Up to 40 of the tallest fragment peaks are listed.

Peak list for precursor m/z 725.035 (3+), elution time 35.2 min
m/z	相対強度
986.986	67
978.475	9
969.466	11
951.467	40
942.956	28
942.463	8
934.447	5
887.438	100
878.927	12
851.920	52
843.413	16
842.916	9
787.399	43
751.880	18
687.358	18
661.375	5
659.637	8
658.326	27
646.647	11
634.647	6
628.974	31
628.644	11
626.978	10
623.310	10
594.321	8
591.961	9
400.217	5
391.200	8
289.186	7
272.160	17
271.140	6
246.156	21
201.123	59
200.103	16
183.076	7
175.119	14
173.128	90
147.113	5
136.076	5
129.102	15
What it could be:
1. SLAQAEAEKQKEEAEREAR: 99%
Chemical formula: C88H149N29O35
Share of listed intensity explained: 82%
Bonds covered: 10 of 18
From protein: Plectin (PLEC, Q15149)
Residues: 1793-1811
Neutral mass: 2172.083 Da
Peaks accounted for: a2 (173.128); y1 (175.119); int AQ (200.103); b2 (201.123); y2 (246.156); int AQA (271.140); b3 (272.160); b4 (400.217); y10++ (623.310); y16+++ (634.647); y17+++ (658.326); y11++ (687.358); y12++ (751.880); y13++ (787.399); y14-H2O++ (842.916); y14-NH3++ (843.413); y14++ (851.920); y15-NH3++ (878.927); y15++ (887.438); y16-H2O++ (942.463); y16-NH3++ (942.956); y16++ (951.467); y17-NH3++ (978.475); y17++ (986.986)

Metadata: Origin (species): Homo sapiens. Sample details: clinical group: histologically normal; time: fetal; material: liver; extract: basic reversed-phase peptide fractionation; method: basic reversed-phase fractionation, LTQ Orbitrap Elite; fraction: 18. Peptides were produced with trypsin as the protease. Fragment ions were generated by HCD.